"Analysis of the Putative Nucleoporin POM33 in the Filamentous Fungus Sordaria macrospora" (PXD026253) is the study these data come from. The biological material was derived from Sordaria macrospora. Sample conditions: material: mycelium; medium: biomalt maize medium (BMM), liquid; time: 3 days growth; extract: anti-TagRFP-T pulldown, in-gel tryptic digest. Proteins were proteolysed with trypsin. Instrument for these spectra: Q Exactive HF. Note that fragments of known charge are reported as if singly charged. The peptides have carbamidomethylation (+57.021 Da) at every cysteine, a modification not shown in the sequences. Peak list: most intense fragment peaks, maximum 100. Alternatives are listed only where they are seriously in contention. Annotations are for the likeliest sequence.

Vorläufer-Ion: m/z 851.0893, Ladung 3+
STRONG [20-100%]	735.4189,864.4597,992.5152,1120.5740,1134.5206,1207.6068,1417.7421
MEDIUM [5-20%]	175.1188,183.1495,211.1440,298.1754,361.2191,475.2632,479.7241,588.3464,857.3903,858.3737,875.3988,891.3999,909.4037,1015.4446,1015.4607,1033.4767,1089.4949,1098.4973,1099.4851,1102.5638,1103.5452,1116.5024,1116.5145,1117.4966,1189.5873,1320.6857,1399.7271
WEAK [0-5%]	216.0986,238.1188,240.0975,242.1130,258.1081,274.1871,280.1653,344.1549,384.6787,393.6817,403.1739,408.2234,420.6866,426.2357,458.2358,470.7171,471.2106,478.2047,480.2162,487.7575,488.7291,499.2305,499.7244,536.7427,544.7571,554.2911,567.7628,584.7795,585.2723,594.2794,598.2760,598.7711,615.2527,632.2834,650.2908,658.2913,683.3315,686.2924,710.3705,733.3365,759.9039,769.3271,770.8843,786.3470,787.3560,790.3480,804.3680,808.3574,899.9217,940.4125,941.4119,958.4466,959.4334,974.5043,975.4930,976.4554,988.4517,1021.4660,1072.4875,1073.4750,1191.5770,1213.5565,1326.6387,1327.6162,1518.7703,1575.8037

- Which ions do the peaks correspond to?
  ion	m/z
y1 +R	175.12
y2 +V	274.19
y3 +S	361.22
y4 +N	475.26
y5 +L	588.35
y6 +F	735.42
y7 +E	864.46
y8 +Q	992.52
y9 +Q	1120.57
y10 +S	1207.61
y11 +L	1320.69
y12 +P	1417.74
y13 +T	1518.77
y13²⁺	759.90
y14 +G	1575.80
b6	632.28
b8 +AT	804.37
b9 +A	875.40
b10 +T	976.46
b10²⁺	488.73
b11 +G	1033.48
b12 +T	1134.52
b12²⁺	567.76
y4-NH3	458.24
y8-H2O	974.50
y8-NH3	975.49
y8-H2O²⁺	487.76
y9-H2O	1102.56
y9-NH3	1103.55
y10-H2O	1189.59
y12-H2O	1399.73
b4-NH3	403.17
b6-NH3	615.25
b7-NH3	686.29
b8-H2O	786.35
b8-H2O²⁺	393.68
b9-H2O	857.39
b9-NH3	858.37
b10-H2O	958.45
b10-NH3	959.43
b10-H2O²⁺	479.72
b10-NH3²⁺	480.22
b11-H2O	1015.46
b12-H2O	1116.50
b12-NH3	1117.50
b13-H2O	1213.56
b14-H2O	1326.64
b14-NH3	1327.62
b18-H2O²⁺	899.92
int. PL-CO	183.15
int. PL	211.14
int. SQ	216.10
int. QE-H2O	240.10
int. QE	258.11
int. PLS-H2O	280.17
int. PLS	298.18
int. SQQ	344.15
int. PLSQ	426.24
int. PLSQQ	554.29
int. PLSQQE	683.33

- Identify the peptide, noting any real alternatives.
  #1 QPHGPDATATGTPLSQQEFLNSVR (prob. 99%)

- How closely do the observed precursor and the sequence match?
  The error is -0.1 ppm, given a calculated m/z of 851.0894.

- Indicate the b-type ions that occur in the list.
  b6, b8, b9, b10, b11 and b12.

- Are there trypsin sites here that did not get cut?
  No missed sites.